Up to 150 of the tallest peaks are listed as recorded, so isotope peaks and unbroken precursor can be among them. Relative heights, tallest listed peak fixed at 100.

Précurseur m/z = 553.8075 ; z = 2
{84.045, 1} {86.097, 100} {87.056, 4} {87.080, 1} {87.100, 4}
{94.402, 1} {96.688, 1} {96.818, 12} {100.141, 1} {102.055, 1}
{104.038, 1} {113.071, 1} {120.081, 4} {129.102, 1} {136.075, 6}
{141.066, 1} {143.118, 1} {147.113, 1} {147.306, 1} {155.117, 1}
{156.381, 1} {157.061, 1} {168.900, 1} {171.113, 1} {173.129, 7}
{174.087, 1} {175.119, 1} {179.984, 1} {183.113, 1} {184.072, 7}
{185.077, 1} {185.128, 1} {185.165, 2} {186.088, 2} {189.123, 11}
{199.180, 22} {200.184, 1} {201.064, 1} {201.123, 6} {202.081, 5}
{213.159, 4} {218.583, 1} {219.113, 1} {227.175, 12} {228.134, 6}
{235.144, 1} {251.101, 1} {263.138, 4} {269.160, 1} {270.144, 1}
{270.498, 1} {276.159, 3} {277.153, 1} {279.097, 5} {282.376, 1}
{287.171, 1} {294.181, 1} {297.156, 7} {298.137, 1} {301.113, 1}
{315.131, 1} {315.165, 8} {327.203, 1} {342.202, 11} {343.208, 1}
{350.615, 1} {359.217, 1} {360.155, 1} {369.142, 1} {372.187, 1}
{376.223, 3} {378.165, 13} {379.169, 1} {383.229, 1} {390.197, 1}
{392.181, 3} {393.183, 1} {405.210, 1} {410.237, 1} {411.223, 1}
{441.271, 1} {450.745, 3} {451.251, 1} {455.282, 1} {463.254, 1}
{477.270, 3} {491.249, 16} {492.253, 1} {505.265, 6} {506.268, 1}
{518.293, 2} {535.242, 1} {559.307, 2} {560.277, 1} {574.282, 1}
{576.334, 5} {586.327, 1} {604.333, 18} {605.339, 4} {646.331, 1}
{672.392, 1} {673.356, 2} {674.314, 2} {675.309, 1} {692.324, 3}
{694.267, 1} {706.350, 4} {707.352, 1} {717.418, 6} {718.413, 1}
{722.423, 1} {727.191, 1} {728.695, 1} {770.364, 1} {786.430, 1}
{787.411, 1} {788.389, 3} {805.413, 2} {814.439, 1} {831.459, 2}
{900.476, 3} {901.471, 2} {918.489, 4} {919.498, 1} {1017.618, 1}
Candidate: LLDYVINSLG
How sure: 99%
Modified residues: none
Chemical formula: C51H83N11O16
Mass error: -1.3 ppm
Explained intensity: 78%
Cleavages seen: 7 of 9
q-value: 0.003
Observed mass: 1105.600 Da
Cleavage: one end was not made by the enzyme
Order taken from the database: L9-G10
Fragment ions: immonium L/I = 86.097; immonium N = 87.056; immonium L/I M+1 = 87.100; immonium Y = 136.075; y2-H2O = 171.113; internal SL-CO = 173.129; internal NS-CO = 174.087; internal SL-H2O = 183.113; internal NS-H2O = 184.072; internal NS-H2O M+1 = 185.077; internal VI-CO = 185.165; y2 = 189.123; a2 = 199.180; a2 M+1 = 200.184; internal SL = 201.123; internal NS = 202.081; internal VI = 213.159; b2 = 227.175; internal IN = 228.134; internal YV-CO = 235.144; internal DY-CO = 251.101; internal YV = 263.138; internal DY = 279.097; internal INS-H2O = 297.156; internal INS = 315.165; internal VIN = 327.203; b3 = 342.202; b3 M+1 = 343.208; y4-H2O = 372.187; internal YVI = 376.223; internal DYV = 378.165; internal DYV M+1 = 379.169; y4 = 390.197; internal LDY = 392.181; internal LDY M+1 = 393.183; a4 = 477.270; internal LDYV = 491.249; internal LDYV M+1 = 492.253; b4 = 505.265; b4 M+1 = 506.268; a5 = 576.334; b5-H2O = 586.327; b5 = 604.333; b5 M+1 = 605.339; b6 = 717.418; b7-NH3 = 814.439; b7 = 831.459; b8-H2O = 900.476; b8-H2O M+1 = 901.471; b8 = 918.489; b8 M+1 = 919.498

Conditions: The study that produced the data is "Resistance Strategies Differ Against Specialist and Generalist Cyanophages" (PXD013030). Sample details: organism: Synechococcus; treatment: cyanophage infection. Protein cleavage by trypsin. The spectra come from Q Exactive, and fragmentation was by HCD.